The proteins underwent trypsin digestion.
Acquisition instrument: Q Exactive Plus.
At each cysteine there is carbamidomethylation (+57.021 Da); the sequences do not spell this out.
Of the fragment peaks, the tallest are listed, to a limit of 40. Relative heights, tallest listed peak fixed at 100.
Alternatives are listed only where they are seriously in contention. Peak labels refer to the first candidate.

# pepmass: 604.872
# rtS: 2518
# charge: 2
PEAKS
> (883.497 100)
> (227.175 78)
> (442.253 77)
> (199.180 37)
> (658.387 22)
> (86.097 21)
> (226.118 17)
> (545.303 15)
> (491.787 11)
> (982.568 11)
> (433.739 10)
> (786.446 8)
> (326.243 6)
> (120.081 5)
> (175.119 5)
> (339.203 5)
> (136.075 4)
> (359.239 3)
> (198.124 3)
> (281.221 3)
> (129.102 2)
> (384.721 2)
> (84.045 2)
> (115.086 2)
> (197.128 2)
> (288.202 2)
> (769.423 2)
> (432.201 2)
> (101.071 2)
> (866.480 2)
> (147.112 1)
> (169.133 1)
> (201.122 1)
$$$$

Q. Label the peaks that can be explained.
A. 84.045: immonium E-H2O | 86.097: immonium L/I | 101.071: immonium Q | 169.133: int. VP-CO | 175.119: y1 | 197.128: int. VP | 198.124: int. PQ-CO | 199.180: a2 | 226.118: int. PQ | 227.175: b2 | 288.202: y2 | 326.243: b3 | 339.203: int. PQL | 359.239: y3 | 384.721: y7-H2O++ | 433.739: y8-NH3++ | 442.253: y8++ | 491.787: y9++ | 545.303: y5 | 658.387: y6 | 769.423: y7-NH3 | 786.446: y7 | 883.497: y8 | 982.568: y9

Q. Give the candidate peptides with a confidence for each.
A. LLVPQLGEAIR [99%]

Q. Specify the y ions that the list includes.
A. y1, y2, y3, y5, y6, y7, y8 and y9.

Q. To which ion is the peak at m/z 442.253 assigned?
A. The peak at m/z 442.253 is the ion y8++, which here means the last 8 residues (PQLGEAIR), charge 2+.

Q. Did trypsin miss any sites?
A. It has none.